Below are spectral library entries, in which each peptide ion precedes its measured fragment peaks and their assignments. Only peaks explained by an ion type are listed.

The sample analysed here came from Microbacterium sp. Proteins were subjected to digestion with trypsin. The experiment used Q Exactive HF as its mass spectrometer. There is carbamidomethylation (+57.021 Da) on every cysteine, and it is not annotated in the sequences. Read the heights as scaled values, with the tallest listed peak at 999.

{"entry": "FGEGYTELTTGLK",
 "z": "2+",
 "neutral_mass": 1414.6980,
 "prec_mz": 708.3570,
 "mzs": [102.055,120.081,129.102,130.086,136.075,141.066,147.113,159.076,169.061,177.102,187.071,193.098,205.097,221.091,231.097,237.123,244.093,260.196,265.118,304.129,306.145,316.128,317.219,322.141,334.138,344.179,391.161,407.156,418.265,519.313,614.388,632.396,743.427,761.438,844.477,862.488,1025.554,1064.562,1082.573,1193.601,1250.632,1268.633],
 "intensities": [109,999,46,60,186,16,96,48,14,185,183,36,476,14,36,12,152,18,12,50,35,11,106,15,97,13,68,12,141,210,11,210,36,203,22,572,180,44,406,16,13,194],
 "ann": ["Imm-E","Imm-F","y1-H2O+","y1-NH3+","Imm-Y","int(TG-H2O)","y1+","int(TG)","int(GE-H2O)","a2+","int(GE)","int(GY-CO)","b2+","int(GY)","int(TE)","int(YT-CO)","int(GEG)","y2+","int(YT)","int(GYT-H2O)","a3+","b3-H2O+","y3+","int(GYT)","b3+","int(TEL)","b4+","int(GEGY)","y4+","y5+","y6-H2O+","y6+","y7-H2O+","y7+","y8-H2O+","y8+","y9+","y10-H2O+","y10+","y11-H2O+","y12-H2O+","y12+"]}
Estimated confidence: 99%

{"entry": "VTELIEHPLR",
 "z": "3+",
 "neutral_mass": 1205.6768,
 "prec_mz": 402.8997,
 "mzs": [86.097,110.072,173.129,175.119,183.112,203.102,231.096,243.133,344.179,385.254,522.316,651.356,764.440,877.531],
 "intensities": [999,143,257,252,150,263,580,158,149,762,820,719,631,269],
 "ann": ["Imm-L/I","Imm-H","a2+","y1+","b2-H2O+","int(TE-CO)","int(TE)","int(EL)","int(TEL)","y3+","y4+","y5+","y6+","y7+"]}
Estimated confidence: 99%

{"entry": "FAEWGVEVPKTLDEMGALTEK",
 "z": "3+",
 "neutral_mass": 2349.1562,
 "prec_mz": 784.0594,
 "mzs": [191.118,201.086,201.121,219.113,226.155,229.118,244.108,286.138,298.119,316.129,343.177,348.156,377.203,385.207,472.218,490.280,618.344,716.869,749.388,878.423,993.451,1106.541,1207.576,1414.729,1432.737],
 "intensities": [787,58,55,999,363,60,78,314,52,55,69,409,311,69,67,71,85,106,73,97,100,64,250,71,795],
 "ann": ["a2+","int(AE)","int(VE-CO)","b2+","int(PK)","int(VE)","int(WG)","int(GVE)","int(EW-H2O)","int(EW)","int(WGV)","b3+","y3+","int(GVEV)","int(EWGV)","y4+","y6+","y13++","y7+","y8+","y9+","y10+","y11+","y13-H2O+","y13+"]}
Estimated confidence: 99%

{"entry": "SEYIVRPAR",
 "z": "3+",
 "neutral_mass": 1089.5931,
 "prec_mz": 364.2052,
 "mzs": [86.097,112.087,136.076,175.119,189.087,217.082,299.692,343.211,356.235,437.765,581.355],
 "intensities": [971,98,826,691,999,357,120,164,140,966,386],
 "ann": ["Imm-L/I","Imm-R-NH3","Imm-Y","y1+","a2+","b2+","y5++","y3+","y6++","y7++","y5-NH3+"]}
Estimated confidence: 99%